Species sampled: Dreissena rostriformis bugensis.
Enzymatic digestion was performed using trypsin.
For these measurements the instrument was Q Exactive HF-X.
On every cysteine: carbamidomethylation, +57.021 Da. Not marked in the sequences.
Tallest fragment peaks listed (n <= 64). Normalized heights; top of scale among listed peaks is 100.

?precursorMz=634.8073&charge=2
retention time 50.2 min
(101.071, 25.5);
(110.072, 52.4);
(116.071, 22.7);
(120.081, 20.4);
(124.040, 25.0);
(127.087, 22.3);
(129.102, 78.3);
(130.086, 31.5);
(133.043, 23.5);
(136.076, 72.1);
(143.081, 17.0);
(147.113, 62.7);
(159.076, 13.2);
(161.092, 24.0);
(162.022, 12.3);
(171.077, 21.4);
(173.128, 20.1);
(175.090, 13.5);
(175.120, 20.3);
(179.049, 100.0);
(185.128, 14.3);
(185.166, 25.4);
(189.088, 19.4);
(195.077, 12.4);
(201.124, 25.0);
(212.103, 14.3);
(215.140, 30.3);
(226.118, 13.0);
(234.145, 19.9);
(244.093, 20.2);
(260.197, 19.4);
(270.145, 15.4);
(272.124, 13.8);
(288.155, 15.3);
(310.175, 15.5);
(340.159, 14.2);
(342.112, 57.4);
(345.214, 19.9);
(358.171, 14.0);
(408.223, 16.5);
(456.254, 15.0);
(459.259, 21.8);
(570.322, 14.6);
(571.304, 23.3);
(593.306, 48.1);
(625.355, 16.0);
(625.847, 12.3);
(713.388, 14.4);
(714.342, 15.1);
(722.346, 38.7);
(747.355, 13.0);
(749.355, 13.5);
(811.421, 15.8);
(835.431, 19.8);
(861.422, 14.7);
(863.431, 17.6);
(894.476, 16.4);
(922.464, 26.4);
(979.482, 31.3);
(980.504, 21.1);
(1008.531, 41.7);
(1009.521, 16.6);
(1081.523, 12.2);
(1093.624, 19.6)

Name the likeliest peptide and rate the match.
STTGSLEGQNFK
Estimated probability: 0.99

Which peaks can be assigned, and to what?
imm. Q = 101.071; imm. F = 120.081; y1-H2O = 129.102; y1-NH3 = 130.086; y1 = 147.113; a2 = 161.092; b2-H2O = 171.077; b2 = 189.088; b3-H2O = 272.124; y3 = 408.223; y5 = 593.306; y6 = 722.346; y7 = 835.431; y8 = 922.464; y9 = 979.482

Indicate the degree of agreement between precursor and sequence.
Error -3.5 ppm vs. calculated m/z 634.8095.

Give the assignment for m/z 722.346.
At m/z 722.346: y6, corresponding to the last 6 residues (EGQNFK), charge 1+.

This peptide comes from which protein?
Peptidase C1A papain C-terminal domain-containing protein (DPMN_033259, A0A9D4M5E5, Dreissena polymorpha), residues 14 to 25 (shared; other genes: 1).

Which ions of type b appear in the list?
b2.